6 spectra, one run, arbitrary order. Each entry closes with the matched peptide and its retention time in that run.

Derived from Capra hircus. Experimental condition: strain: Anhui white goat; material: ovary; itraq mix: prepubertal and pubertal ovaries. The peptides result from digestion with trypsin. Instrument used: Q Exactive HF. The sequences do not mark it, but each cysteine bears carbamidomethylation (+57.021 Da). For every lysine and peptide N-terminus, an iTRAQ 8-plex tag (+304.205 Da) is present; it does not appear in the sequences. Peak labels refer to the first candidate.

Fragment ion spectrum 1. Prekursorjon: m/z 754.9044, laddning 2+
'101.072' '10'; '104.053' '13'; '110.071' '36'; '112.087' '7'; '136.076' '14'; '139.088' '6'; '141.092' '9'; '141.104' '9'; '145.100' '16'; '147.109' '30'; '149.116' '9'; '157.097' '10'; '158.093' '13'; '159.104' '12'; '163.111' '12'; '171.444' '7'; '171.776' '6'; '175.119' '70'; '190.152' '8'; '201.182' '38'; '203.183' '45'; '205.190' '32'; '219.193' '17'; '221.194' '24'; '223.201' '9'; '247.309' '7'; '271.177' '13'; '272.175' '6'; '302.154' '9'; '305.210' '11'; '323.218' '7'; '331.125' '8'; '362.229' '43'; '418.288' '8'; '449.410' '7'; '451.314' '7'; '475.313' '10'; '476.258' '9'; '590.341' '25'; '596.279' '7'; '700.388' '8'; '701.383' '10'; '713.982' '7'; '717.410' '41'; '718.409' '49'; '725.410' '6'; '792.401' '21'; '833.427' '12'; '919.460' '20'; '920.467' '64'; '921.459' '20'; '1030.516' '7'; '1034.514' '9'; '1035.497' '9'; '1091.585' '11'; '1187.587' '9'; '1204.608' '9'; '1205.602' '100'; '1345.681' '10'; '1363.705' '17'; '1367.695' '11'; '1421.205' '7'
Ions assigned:
ion	m/z
y1	175.119
y4	476.258
y6	717.410
y8	919.460
y9	1034.514
b1	362.229
b2	475.313
b3	590.341
b5	792.401
b6	920.467
y1-NH3	158.093
y2-NH3	271.177
y6-NH3	700.388
internal LGM	302.154
internal SDQ	331.125
Q immonium	101.072
M immonium	104.053
R-NH3 immonium	112.087
intact tag	305.210
Peptide call: GLDSDQLGMLR (99%)
Recorded at 42.1 min

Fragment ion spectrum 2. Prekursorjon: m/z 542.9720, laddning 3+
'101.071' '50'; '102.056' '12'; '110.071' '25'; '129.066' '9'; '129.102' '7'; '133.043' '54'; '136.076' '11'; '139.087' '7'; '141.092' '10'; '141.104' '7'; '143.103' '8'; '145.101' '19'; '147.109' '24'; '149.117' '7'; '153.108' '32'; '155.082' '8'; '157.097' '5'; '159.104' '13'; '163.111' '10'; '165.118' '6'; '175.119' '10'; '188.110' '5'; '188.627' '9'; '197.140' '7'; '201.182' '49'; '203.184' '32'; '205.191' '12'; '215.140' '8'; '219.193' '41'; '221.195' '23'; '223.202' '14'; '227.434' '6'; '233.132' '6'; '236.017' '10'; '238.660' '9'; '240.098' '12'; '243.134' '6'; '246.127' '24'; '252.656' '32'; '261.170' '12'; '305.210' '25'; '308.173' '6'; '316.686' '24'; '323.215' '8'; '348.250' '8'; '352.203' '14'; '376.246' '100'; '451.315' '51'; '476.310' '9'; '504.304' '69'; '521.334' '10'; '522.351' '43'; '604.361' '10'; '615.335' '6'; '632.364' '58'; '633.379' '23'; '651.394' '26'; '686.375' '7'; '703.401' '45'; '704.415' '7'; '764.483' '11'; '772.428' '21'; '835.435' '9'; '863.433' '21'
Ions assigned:
ion	m/z
y1	451.315
y2	522.351
y3	651.394
y4	764.483
b1	376.246
b2	504.304
b3	632.364
b4	703.401
b5	863.433
y3-H2O	633.379
b3-NH3	615.335
b4-NH3	686.375
a1	348.250
a2	476.310
a3	604.361
a5	835.435
Q immonium	101.071
E immonium	102.056
C(cam) immonium	133.043
intact tag	305.210
Peptide call: AQQACIEAK (99%)
Recorded at 26.6 min

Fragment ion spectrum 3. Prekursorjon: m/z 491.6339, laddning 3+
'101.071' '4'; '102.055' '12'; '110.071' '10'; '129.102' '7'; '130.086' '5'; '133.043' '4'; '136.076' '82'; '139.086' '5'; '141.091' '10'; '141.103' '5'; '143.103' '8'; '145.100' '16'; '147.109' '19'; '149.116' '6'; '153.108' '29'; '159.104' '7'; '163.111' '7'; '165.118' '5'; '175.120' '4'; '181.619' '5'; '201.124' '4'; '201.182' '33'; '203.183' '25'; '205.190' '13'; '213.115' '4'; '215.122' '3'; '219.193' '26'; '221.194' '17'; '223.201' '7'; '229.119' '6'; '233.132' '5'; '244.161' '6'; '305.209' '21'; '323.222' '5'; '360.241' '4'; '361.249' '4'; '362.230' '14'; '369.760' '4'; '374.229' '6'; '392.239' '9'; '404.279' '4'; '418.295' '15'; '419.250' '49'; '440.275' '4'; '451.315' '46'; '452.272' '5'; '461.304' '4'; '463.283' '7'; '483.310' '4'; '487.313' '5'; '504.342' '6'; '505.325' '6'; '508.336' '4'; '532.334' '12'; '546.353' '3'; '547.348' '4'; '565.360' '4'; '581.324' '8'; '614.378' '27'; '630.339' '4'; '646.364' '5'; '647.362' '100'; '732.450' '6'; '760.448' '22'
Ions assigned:
ion	m/z
y1	451.315
y2	614.378
b1	419.250
b2	532.334
b3	647.362
b4	760.448
b3-NH3	630.339
a2	504.342
a4	732.450
Y immonium	136.076
intact tag	305.209
Peptide call: NIDLVYK (98%)
Recorded at 39.5 min

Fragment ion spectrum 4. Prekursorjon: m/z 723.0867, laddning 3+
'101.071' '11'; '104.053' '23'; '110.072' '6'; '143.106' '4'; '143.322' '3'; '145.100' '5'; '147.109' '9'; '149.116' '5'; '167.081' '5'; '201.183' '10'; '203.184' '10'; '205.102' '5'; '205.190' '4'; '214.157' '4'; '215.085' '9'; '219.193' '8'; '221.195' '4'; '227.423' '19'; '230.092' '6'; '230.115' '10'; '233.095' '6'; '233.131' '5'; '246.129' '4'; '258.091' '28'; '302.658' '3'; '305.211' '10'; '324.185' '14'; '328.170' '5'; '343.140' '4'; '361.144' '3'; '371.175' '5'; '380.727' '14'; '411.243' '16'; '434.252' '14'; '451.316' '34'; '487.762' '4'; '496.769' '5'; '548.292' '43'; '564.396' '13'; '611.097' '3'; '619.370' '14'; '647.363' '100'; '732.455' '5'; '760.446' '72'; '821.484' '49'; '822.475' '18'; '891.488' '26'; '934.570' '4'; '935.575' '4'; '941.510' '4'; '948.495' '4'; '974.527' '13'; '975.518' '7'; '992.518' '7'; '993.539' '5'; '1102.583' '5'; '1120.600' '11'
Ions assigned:
ion	m/z
y1	451.316
y2	564.396
y4	821.484
y4^2	411.243
y5	934.570
b1	434.252
b2	548.292
b3	647.363
b4	760.446
b5	891.488
b6	992.518
b7	1120.600
b6-H2O	974.527
b6-NH3	975.518
b7-H2O	1102.583
a3	619.370
a4	732.455
internal MT-H2O	215.085
internal PC-CO	230.092
internal MT	233.095
internal PC	258.091
internal LPC	371.175
Q immonium	101.071
M immonium	104.053
intact tag	305.211
y5 iso1	935.575
Peptide call: ENVIMTQILPCIK (99%)
Recorded at 55.2 min

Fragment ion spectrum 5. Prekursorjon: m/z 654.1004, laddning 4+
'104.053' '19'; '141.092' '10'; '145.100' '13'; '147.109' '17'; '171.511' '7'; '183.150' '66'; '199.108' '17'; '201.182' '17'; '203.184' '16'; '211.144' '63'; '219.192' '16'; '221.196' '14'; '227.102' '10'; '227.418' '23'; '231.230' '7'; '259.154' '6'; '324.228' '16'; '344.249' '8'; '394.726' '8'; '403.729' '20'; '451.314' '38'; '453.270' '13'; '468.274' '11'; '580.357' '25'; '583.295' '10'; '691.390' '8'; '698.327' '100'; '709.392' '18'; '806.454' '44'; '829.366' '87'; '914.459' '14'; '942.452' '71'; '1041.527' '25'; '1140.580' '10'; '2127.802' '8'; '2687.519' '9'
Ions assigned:
ion	m/z
y1	451.314
y2	580.357
y3	709.392
y4	806.454
y4^2	403.729
b1	468.274
b2	583.295
b3	698.327
b4	829.366
b5	942.452
b6	1041.527
b7	1140.580
y3-H2O	691.390
y4-H2O^2	394.726
a5	914.459
internal PI-CO	183.150
internal TP	199.108
internal PI	211.144
internal PE	227.102
internal PII	324.228
internal PIIE	453.270
M immonium	104.053
Peptide call: YDDMLVVPIIENTPEEK (99%)
Recorded at 56.1 min

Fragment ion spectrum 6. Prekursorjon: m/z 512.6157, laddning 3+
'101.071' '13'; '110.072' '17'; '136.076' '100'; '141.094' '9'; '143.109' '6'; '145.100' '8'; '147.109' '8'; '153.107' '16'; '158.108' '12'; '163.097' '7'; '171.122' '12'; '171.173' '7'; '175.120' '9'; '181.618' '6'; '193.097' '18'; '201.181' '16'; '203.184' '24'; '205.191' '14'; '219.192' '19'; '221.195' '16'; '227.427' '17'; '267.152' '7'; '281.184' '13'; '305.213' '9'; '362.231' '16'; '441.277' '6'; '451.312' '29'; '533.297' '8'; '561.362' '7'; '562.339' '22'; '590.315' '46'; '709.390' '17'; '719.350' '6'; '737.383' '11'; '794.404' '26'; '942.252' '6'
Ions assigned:
ion	m/z
y1	451.312
b1	362.231
b4	533.297
b5	590.315
b6	737.383
b7	794.404
y2-H2O	561.362
a6	709.390
Q immonium	101.071
Y immonium	136.076
intact tag	305.213
Peptide call: GGGGGFGYQK (99%)
Recorded at 29.3 min